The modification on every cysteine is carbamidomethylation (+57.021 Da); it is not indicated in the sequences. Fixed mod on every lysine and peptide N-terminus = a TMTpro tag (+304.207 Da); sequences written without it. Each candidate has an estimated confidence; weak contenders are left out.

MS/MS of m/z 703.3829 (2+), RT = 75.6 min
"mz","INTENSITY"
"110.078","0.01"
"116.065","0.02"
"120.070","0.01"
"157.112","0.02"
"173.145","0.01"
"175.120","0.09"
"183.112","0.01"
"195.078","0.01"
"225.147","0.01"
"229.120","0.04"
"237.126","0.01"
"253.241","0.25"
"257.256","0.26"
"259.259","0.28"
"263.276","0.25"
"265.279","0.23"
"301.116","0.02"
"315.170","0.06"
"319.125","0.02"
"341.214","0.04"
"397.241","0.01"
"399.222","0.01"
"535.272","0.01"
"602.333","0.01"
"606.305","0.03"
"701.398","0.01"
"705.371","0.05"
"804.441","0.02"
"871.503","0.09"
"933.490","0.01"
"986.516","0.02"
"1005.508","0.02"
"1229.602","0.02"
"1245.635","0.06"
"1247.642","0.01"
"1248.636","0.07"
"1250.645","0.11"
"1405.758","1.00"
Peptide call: DDAVVEQVAR (90%)
Modifications: only the fixed ones
Chemical formula: C53[13C]7H101N15[15N]2O21
Monoisotopic mass: 1404.7533 Da
Precursor mass error: -1.5 ppm
Bonds covered: 7 of 9
Residues the ladder does not order: Q7-A9
Peak labels: 175.12 is y1, 535.27 is b2, 602.33 is y5, 606.31 is b3, 701.40 is y6, 705.37 is b4, 804.44 is b5, 871.50 is y8, 933.49 is b6, 986.52 is y9, 1405.76 is parent

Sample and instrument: Sample origin: Cricetulus griseus. The sample: run type: fraction series; strain: CHO-K1 GS; material: cells; extract: tryptic peptides, high pH reversed-phase fraction; fraction: fraction 1. The proteins had been digested by trypsin. MS used: timsTOF Pro.